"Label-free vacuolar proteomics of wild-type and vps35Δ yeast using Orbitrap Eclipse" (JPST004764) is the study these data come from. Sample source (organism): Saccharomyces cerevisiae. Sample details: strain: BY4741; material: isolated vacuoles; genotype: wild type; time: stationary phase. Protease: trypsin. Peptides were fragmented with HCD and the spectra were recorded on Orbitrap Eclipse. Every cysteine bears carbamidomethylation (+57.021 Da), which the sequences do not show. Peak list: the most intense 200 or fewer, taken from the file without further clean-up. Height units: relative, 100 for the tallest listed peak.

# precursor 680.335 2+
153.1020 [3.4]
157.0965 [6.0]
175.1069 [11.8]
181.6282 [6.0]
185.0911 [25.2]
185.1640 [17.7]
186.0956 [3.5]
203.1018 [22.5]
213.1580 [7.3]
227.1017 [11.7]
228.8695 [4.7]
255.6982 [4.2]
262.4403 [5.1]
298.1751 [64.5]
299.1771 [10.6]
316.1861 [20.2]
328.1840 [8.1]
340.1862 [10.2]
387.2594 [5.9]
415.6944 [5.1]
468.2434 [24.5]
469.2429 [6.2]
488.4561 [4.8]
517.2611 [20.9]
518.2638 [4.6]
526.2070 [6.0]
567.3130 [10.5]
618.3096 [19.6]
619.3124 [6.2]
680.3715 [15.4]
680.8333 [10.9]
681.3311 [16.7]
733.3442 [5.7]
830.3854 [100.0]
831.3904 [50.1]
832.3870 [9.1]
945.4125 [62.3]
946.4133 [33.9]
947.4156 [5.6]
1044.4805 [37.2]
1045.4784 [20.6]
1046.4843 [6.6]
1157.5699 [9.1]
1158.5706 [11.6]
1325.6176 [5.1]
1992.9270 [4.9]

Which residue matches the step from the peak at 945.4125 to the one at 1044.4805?
Delta = 99.0680; match: valine (V) (residue mass 99.0684).

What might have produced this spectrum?
TTLVDPDTPDSAK
Conf.: 0.99

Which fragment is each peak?
- 175.1069: a(2)
- 185.0911: b(2)-H2O
- 185.1640: internal LV-CO
- 186.0956: b(2)-H2O iso1
- 203.1018: b(2)
- 213.1580: internal LV
- 298.1751: b(3)-H2O
- 299.1771: b(3)-H2O iso1
- 316.1861: b(3)
- 328.1840: internal LVD
- 415.6944: y(8)++
- 517.2611: y(5)
- 518.2638: y(5) iso1
- 618.3096: y(6)
- 619.3124: y(6) iso1
- 830.3854: y(8)
- 831.3904: y(8) iso1
- 832.3870: y(8) iso2
- 945.4125: y(9)
- 946.4133: y(9) iso1
- 947.4156: y(9) iso2
- 1044.4805: y(10)
- 1045.4784: y(10) iso1
- 1046.4843: y(10) iso2
- 1157.5699: y(11)
- 1158.5706: y(11) iso1

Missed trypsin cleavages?
It has none.

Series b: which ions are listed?
b2 and b3.

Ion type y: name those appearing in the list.
y5, y6, y8, y9, y10 and y11.

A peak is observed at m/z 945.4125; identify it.
The signal at m/z 945.4125 is annotated y(9): the last 9 residues (DPDTPDSAK), charge 1+.